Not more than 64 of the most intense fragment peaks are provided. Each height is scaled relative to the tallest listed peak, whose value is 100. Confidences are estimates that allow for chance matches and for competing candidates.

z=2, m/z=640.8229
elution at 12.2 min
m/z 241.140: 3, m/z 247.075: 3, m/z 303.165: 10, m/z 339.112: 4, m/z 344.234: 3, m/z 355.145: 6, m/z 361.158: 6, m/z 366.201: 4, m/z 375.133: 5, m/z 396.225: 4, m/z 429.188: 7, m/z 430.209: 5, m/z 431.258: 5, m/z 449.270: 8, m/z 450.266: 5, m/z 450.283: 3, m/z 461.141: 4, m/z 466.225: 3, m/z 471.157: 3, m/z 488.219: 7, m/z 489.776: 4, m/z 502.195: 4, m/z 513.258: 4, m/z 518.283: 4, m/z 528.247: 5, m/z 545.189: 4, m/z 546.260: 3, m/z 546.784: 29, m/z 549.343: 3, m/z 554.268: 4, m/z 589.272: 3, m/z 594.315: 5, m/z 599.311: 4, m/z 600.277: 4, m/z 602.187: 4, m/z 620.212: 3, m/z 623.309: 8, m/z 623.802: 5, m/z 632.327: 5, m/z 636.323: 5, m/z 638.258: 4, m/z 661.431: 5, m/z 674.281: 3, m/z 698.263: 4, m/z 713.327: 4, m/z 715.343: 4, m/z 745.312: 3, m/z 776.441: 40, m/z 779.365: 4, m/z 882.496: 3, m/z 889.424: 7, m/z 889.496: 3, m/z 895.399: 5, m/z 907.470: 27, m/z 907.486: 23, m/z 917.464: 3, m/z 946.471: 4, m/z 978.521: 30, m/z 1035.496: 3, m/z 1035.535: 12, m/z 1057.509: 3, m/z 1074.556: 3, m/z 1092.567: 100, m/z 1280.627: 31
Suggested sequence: GMGGAMDLVSSKK
Est. probability: 99%
Next best: none
Precursor mass error: +3.7 ppm; Bonds covered: 7 of 12; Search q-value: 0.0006; Order taken from the database: G1-M2, L8-V9, S10-K13
Ions assigned:
m/z 241.140: 3 unassigned, m/z 247.075: 3 int. MD, m/z 303.165: 10 int. SSK, m/z 339.112: 4 unassigned, m/z 344.234: 3 y3-H2O, m/z 355.145: 6 unassigned, m/z 361.158: 6 unassigned, m/z 366.201: 4 unassigned, m/z 375.133: 5 int. GAMD, m/z 396.225: 4 unassigned, m/z 429.188: 7 unassigned, m/z 430.209: 5 unassigned, m/z 431.258: 5 y4-H2O, m/z 449.270: 8 y4, m/z 450.266: 5 unassigned, m/z 450.283: 3 unassigned, m/z 461.141: 4 unassigned, m/z 466.225: 3 unassigned, m/z 471.157: 3 unassigned, m/z 488.219: 7 unassigned, m/z 489.776: 4 y9²⁺, m/z 502.195: 4 unassigned, m/z 513.258: 4 unassigned, m/z 518.283: 4 y10²⁺, m/z 528.247: 5 unassigned, m/z 545.189: 4 unassigned, m/z 546.260: 3 unassigned, m/z 546.784: 29 y11²⁺, m/z 549.343: 3 unassigned, m/z 554.268: 4 unassigned, m/z 589.272: 3 unassigned, m/z 594.315: 5 unassigned, m/z 599.311: 4 unassigned, m/z 600.277: 4 unassigned, m/z 602.187: 4 unassigned, m/z 620.212: 3 b7, m/z 623.309: 8 unassigned, m/z 623.802: 5 unassigned, m/z 632.327: 5 unassigned, m/z 636.323: 5 unassigned, m/z 638.258: 4 unassigned, m/z 661.431: 5 y6, m/z 674.281: 3 unassigned, m/z 698.263: 4 unassigned, m/z 713.327: 4 unassigned, m/z 715.343: 4 unassigned, m/z 745.312: 3 unassigned, m/z 776.441: 40 y7, m/z 779.365: 4 unassigned, m/z 882.496: 3 unassigned, m/z 889.424: 7 unassigned, m/z 889.496: 3 y8-H2O, m/z 895.399: 5 unassigned, m/z 907.470: 27 unassigned, m/z 907.486: 23 y8, m/z 917.464: 3 unassigned, m/z 946.471: 4 unassigned, m/z 978.521: 30 y9, m/z 1035.496: 3 unassigned, m/z 1035.535: 12 y10, m/z 1057.509: 3 unassigned, m/z 1074.556: 3 y11-H2O, m/z 1092.567: 100 y11, m/z 1280.627: 31 parent

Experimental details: The material is from Mus musculus. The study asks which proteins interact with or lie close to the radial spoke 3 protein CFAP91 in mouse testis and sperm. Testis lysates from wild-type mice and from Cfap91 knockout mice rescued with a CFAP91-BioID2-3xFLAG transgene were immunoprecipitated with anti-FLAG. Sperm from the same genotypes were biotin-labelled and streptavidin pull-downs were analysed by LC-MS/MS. Sample details: method: nanoLC-MS/MS, timsTOF Pro. Cleavage enzyme: trypsin.